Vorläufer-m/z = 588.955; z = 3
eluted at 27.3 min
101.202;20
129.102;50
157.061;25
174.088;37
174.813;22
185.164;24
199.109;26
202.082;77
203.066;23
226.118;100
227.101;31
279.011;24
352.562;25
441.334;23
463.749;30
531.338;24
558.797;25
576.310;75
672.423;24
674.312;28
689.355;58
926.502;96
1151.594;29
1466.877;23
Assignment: NSGEPEPQPDSQRPVK (confidence 90%)
Modified residues: none
Molecular formula: C73H117N23O28
Theoretical neutral mass: 1763.8438 Da
Cleavages seen: 4 of 15
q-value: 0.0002
Protein: PHD finger protein 3 (Phf3, B2RQG2)
Position in protein: 509-524
Protein's organism: Mus musculus
Neutral mass: 1763.843 Da
Order not shown by the fragments: N1-S2, G3-E4, P5-E6, P7-Q8, P9-K16
Explained peaks: 129.102 y1-H2O; 174.088 a2; 199.109 internal EP-CO; 202.082 b2; 203.066 internal DS; 226.118 internal PQ; 227.101 internal EP; 463.749 y8++; 576.310 y10++; 689.355 y12++; 926.502 y8; 1151.594 y10

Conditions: Origin (species): Mus musculus. Sample details: strain: E14 mouse embryonic stem cells; material: cell lysate; genotype: stable expression of human PADI4; extract: cyclic peptide pull-down. Enzymatic digestion was performed using trypsin. The instrument in this experiment was Q Exactive; ions were fragmented by HCD.